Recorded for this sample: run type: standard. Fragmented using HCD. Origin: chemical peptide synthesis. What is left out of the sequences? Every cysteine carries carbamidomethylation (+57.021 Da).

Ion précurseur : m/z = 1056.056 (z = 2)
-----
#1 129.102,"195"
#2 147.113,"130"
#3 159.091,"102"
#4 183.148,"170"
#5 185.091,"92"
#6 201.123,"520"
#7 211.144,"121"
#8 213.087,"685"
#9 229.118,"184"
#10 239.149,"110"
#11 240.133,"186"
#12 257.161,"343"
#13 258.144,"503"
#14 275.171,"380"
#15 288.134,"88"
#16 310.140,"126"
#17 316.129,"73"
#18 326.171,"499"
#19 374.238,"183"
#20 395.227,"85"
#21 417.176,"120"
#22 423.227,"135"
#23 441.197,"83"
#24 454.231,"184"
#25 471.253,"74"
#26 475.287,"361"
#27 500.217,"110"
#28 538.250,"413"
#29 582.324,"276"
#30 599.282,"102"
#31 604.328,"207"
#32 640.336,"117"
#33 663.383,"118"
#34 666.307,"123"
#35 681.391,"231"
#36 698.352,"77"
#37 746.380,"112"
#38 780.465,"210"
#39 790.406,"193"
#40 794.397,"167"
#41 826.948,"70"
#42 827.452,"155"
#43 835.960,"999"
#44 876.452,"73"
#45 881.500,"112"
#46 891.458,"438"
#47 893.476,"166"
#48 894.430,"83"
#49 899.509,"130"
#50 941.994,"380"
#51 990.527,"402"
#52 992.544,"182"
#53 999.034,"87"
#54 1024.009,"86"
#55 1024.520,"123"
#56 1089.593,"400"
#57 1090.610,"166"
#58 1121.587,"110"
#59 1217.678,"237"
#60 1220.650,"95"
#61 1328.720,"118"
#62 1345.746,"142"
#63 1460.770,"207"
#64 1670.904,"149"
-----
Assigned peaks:
* 147.11 = y1 +K
* 275.17 = y2 +Q
* 374.24 = y3 +V
* 475.29 = y4 +T
* 604.33 = y5 +E
* 790.41 = y6 +W
* 891.46 = y7 +T
* 990.53 = y8 +V
* 1089.59 = y9 +V
* 1217.68 = y10 +K
* 1345.75 = y11 +Q
* 1460.77 = y12 +D
* 1670.90 = y14 +PL
* 835.96 = y14(2+)
* 893.48 = y15(2+) +D
* 941.99 = y16(2+) +P
* 229.12 = b2 +DL
* 326.17 = b3 +P
* 441.20 = b4 +D
* 538.25 = b5 +P
* 894.43 = b8 +LDQ
* 1121.59 = b10 +KV
* 1220.65 = b11 +V
* 129.10 = y1-18
* 257.16 = y2-18
* 258.14 = y2-17
* 1328.72 = y11-17
* 826.95 = y14-18(2+)
* 827.45 = y14-17(2+)
* 201.12 = a2
* 183.15 = int LP-28
* 185.09 = int PD-28
* 211.14 = int LP
* 213.09 = int PD
* 288.13 = int TW
* 310.14 = int PDP
* 316.13 = int WE
* 417.18 = int TWE
* 454.23 = int PLDQ
* 471.25 = int DQKV
* 582.32 = int PLDQK
* 666.31 = int PDPLDQ
* 681.39 = int PLDQKV
* 159.09 = imm W
Suggested sequence: DLPDPLDQKVVTWETVQK, probability 99%
Modified residues: none
Explained intensity: 81%